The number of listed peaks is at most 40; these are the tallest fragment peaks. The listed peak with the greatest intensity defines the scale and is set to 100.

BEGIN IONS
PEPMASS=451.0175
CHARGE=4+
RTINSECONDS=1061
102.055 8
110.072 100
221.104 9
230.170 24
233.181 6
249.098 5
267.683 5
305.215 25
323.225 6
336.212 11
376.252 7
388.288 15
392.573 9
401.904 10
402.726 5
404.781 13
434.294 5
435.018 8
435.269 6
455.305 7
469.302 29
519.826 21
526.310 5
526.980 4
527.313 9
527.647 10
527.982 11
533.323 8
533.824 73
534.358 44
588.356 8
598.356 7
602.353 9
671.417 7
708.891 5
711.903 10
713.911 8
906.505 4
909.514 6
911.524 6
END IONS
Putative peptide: [+304.2071]-AK[+304.2071]EEHM[+15.9949]K[+304.2071], 0.95
Calculated monoisotopic mass: 1800.0385 Da
Precursor mass error: +1.3 ppm
Explained intensity: 61%
Bond coverage: 5 of 6
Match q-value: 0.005
Source protein: Nuclear speckle splicing regulatory protein 1 (NSRP1, Q9H0G5)
Residues: 416-422
Species: Homo sapiens
Residues the ladder does not order: M6-K7
Assignments:
598.36  y2
376.25  b1
404.78  b2^2
469.30  b3^2
533.82  b4^2
602.35  b5^2
401.90  b5^3
434.29  y1-NH3
534.36  y2-CH4SO
671.42  y3-CH4SO
435.02  parent-CH4SO^4
102.06  imm(E)
110.07  imm(H)
305.22  tag ion
435.27  parent-CH4SO^4 iso1

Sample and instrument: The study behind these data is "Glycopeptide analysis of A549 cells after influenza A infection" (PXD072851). Experimental condition: organism: Homo sapiens; influenza A virus; strain: A549; material: cells; fraction: F14. The peptides result from digestion with trypsin. Fragmentation: HCD.